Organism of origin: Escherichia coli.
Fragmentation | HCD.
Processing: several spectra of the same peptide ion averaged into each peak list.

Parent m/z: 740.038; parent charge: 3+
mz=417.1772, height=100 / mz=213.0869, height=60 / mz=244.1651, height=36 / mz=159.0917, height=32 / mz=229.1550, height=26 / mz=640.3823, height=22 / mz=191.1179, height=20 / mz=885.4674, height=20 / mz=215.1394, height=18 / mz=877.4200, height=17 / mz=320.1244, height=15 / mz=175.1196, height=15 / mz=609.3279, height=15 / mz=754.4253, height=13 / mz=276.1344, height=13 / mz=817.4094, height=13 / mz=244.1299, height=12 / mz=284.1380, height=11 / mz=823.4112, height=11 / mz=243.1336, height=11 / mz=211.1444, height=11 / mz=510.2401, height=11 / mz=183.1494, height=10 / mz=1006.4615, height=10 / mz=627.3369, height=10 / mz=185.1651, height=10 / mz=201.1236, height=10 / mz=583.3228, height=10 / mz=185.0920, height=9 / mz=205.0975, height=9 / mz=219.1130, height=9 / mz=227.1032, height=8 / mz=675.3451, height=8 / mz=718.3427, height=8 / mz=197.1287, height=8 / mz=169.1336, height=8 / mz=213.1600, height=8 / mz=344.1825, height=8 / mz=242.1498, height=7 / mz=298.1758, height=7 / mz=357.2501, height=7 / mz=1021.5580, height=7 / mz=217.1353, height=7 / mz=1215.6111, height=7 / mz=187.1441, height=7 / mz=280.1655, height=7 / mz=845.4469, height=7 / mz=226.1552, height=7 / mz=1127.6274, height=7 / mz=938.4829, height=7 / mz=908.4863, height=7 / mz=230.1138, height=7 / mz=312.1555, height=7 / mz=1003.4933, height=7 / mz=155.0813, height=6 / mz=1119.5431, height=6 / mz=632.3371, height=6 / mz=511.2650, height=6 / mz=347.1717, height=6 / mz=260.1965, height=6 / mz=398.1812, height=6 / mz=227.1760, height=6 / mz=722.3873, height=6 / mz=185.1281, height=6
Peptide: AFGALEEVWGSSVMNPWLPK 99%
Molecular formula: C104H152N24O28S; Monoisotopic mass: 2217.0929 Da; Share of listed intensity explained: 29%; From protein: Molybdenum import ATP-binding protein ModC (modC, P09833); Protein positions: 209-228; Order not shown by the fragments: A1-F2, L5-E7, G10-V13, P16-W17, P19-K20
Fragment ions:
mz=417.1772, height=100, assignment=? / mz=213.0869, height=60, assignment=? / mz=244.1651, height=36, assignment=y2+ / mz=159.0917, height=32, assignment=imm(W) / mz=229.1550, height=26, assignment=? / mz=640.3823, height=22, assignment=y5+ / mz=191.1179, height=20, assignment=a2+ / mz=885.4674, height=20, assignment=y7+ / mz=215.1394, height=18, assignment=? / mz=877.4200, height=17, assignment=? / mz=320.1244, height=15, assignment=? / mz=175.1196, height=15, assignment=? / mz=609.3279, height=15, assignment=? / mz=754.4253, height=13, assignment=y6+ / mz=276.1344, height=13, assignment=b3+ / mz=817.4094, height=13, assignment=b8+ / mz=244.1299, height=12, assignment=? / mz=284.1380, height=11, assignment=? / mz=823.4112, height=11, assignment=? / mz=243.1336, height=11, assignment=? / mz=211.1444, height=11, assignment=? / mz=510.2401, height=11, assignment=? / mz=183.1494, height=10, assignment=? / mz=1006.4615, height=10, assignment=? / mz=627.3369, height=10, assignment=? / mz=185.1651, height=10, assignment=? / mz=201.1236, height=10, assignment=? / mz=583.3228, height=10, assignment=? / mz=185.0920, height=9, assignment=? / mz=205.0975, height=9, assignment=? / mz=219.1130, height=9, assignment=b2+ / mz=227.1032, height=8, assignment=? / mz=675.3451, height=8, assignment=? / mz=718.3427, height=8, assignment=b7+ / mz=197.1287, height=8, assignment=? / mz=169.1336, height=8, assignment=? / mz=213.1600, height=8, assignment=? / mz=344.1825, height=8, assignment=? / mz=242.1498, height=7, assignment=int(GAL) / mz=298.1758, height=7, assignment=? / mz=357.2501, height=7, assignment=y3+ / mz=1021.5580, height=7, assignment=? / mz=217.1353, height=7, assignment=? / mz=1215.6111, height=7, assignment=y11+ / mz=187.1441, height=7, assignment=? / mz=280.1655, height=7, assignment=? / mz=845.4469, height=7, assignment=? / mz=226.1552, height=7, assignment=y2-H2O+ / mz=1127.6274, height=7, assignment=? / mz=938.4829, height=7, assignment=? / mz=908.4863, height=7, assignment=? / mz=230.1138, height=7, assignment=? / mz=312.1555, height=7, assignment=? / mz=1003.4933, height=7, assignment=b9+ / mz=155.0813, height=6, assignment=? / mz=1119.5431, height=6, assignment=? / mz=632.3371, height=6, assignment=? / mz=511.2650, height=6, assignment=int(NPWL) / mz=347.1717, height=6, assignment=b4+ / mz=260.1965, height=6, assignment=? / mz=398.1812, height=6, assignment=int(NPW) / mz=227.1760, height=6, assignment=? / mz=722.3873, height=6, assignment=? / mz=185.1281, height=6, assignment=?